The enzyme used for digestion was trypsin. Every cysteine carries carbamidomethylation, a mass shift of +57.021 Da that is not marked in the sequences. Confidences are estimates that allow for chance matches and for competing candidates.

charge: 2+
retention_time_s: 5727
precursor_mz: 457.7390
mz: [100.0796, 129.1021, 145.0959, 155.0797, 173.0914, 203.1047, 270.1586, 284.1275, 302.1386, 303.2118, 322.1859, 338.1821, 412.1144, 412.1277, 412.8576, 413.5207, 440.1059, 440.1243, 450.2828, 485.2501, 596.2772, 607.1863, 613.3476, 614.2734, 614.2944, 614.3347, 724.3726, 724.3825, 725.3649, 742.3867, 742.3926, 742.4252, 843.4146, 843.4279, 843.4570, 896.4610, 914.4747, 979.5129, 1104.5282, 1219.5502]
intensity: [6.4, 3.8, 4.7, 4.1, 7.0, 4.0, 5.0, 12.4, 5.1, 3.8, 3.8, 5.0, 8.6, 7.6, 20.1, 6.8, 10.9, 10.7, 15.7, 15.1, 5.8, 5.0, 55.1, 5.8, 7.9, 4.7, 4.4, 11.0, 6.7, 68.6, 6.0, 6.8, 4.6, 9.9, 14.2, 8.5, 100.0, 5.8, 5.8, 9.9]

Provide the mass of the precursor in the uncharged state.
913.463 Da, i.e. (m/z − 1.00728) × 2.

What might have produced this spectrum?
ATEYFRK
Chance of being right: 99%
Alternatives: n/a

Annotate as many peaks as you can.
y1-H2O 129.1021, a2 145.0959, b2-H2O 155.0797, b2 173.0914, b3-H2O 284.1275, b3 302.1386, y2 303.2118, y3 450.2828, internal EYFR 596.2772, y4 613.3476, y5-H2O 724.3825, y5-NH3 725.3649, y5 742.3867, y6 843.4279, precursor 914.4747